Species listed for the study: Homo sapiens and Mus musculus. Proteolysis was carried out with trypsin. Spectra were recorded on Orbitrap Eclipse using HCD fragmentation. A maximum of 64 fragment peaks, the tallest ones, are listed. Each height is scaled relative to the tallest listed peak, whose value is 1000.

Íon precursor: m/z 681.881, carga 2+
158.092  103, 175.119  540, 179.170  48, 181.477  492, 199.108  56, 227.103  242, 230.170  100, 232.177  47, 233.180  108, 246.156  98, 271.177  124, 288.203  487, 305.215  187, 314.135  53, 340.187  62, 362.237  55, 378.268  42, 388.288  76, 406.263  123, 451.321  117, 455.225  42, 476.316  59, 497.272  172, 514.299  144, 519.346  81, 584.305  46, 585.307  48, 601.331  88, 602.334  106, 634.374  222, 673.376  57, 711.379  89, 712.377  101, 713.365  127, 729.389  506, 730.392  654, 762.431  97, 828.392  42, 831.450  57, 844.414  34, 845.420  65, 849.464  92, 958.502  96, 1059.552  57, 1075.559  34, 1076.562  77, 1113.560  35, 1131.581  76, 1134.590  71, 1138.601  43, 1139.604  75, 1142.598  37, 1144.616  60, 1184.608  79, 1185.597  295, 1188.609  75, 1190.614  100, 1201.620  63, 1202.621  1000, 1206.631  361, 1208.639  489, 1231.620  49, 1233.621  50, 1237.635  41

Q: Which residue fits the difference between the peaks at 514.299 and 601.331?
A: Spacing 87.032 -> serine (S), residue mass 87.032.

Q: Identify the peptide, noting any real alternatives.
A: (tmtpro)-TLDQSPELR
Posterior probability: 0.99

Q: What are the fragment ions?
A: 158.092 is y1-NH3; 175.119 is y1; 271.177 is y2-NH3; 288.203 is y2; 305.215 is tag ion; 314.135 is int(SPE); 340.187 is int(PEL); 378.268 is a1; 406.263 is b1; 497.272 is y4-NH3; 514.299 is y4; 519.346 is b2; 584.305 is y5-NH3; 601.331 is y5; 634.374 is b3; 711.379 is y6-H2O; 729.389 is y6; 762.431 is b4; 831.450 is b5-H2O; 844.414 is y7; 849.464 is b5; 1075.559 is b7

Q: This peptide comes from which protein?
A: Serine/threonine-protein kinase mTOR (MTOR, P42345, Homo sapiens), residues 1162 to 1170 (shared; other genes: 1).

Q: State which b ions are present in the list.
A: b1, b2, b3, b4, b5 and b7.

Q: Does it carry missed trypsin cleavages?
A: There are none.